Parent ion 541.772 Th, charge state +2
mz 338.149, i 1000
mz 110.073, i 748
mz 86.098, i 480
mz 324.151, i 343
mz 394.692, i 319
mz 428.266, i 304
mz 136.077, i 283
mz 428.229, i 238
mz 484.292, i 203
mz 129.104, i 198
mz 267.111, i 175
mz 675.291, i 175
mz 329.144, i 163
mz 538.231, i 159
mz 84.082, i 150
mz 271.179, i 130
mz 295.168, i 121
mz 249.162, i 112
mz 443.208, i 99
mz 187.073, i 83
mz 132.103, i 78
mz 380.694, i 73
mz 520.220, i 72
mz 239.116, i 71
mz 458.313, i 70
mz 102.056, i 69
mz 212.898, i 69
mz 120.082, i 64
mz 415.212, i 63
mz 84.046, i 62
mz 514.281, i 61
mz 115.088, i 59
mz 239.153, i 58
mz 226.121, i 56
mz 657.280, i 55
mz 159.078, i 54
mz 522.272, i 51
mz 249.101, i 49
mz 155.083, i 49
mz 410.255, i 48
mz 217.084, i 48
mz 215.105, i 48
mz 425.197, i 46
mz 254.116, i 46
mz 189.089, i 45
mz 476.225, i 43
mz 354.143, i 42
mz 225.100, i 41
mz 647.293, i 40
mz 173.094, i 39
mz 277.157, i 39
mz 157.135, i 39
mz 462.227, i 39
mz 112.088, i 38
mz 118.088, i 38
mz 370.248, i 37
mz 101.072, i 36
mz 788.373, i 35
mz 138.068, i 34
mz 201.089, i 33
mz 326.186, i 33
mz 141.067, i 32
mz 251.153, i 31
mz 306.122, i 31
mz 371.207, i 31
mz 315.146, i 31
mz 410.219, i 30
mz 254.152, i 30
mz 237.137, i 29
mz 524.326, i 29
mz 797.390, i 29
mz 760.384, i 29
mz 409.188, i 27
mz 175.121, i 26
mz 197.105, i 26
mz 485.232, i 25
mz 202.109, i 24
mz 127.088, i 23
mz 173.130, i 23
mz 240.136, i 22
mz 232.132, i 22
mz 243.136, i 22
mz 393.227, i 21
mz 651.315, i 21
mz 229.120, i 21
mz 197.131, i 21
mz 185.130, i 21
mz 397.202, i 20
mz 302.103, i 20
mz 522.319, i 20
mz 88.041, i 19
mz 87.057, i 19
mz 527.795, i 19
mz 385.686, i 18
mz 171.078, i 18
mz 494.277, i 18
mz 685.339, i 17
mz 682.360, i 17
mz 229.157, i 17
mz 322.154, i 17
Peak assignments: 132.103 (y1 +L), 295.168 (y2 +Y), 267.111 (b2 +HE), 354.143 (b3 +S), 538.231 (b5 +PS), 675.291 (b6 +H), 338.149 (b6 2+), 788.373 (b7 +L), 394.692 (b7 2+), 476.225 (b8 2+ +Y), 277.157 (y2-H2O), 249.101 (b2-H2O), 520.220 (b5-H2O), 657.280 (b6-H2O), 329.144 (b6-H2O 2+), 385.686 (b7-H2O 2+), 239.116 (a2), 647.293 (a6), 760.384 (a7), 189.089 (internal-ES-CO), 197.105 (internal-SH-CO), 217.084 (internal-ES), 225.100 (internal-SH), 251.153 (internal-HL), 322.154 (internal-PSH), 409.188 (internal-SPSH), 84.046 (imm. E-H2O), 86.098 (imm. L/I), 102.056 (imm. E), 110.073 (imm. H), 136.077 (imm. Y)
Peptide candidates: {"HESPSHLYL": 0.99}
Calculated mass: 1081.5193 Da; Matched intensity: 54%; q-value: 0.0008; Neutral mass: 1081.529 Da; Residues the ladder does not order: H1-E2, P4-S5

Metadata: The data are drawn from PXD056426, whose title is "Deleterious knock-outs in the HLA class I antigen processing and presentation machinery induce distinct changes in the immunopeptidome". The origin of the sample is Homo sapiens. The study examines how knocking out single genes of the HLA class I antigen processing and presentation machinery (B2M, TAP1, TAP2, TAPBP, IRF2, PDIA3, ERAP1, GANAB, SPPL3, CANX, CALR) in isogenic HAP1 cells changes the presented immunopeptidome compared with wild type cells. Three biological replicates per clone were immunoprecipitated for HLA-I peptides and measured by DDA and DIA, alongside shotgun proteomics. Sample conditions: strain: HAP1; material: cultured cells; extract: HLA class I immunopeptides (W6/32 immunoprecipitation). The spectra come from peptides that were not subjected to protease digestion. For these measurements the instrument was Q Exactive HF and fragmentation was done by HCD.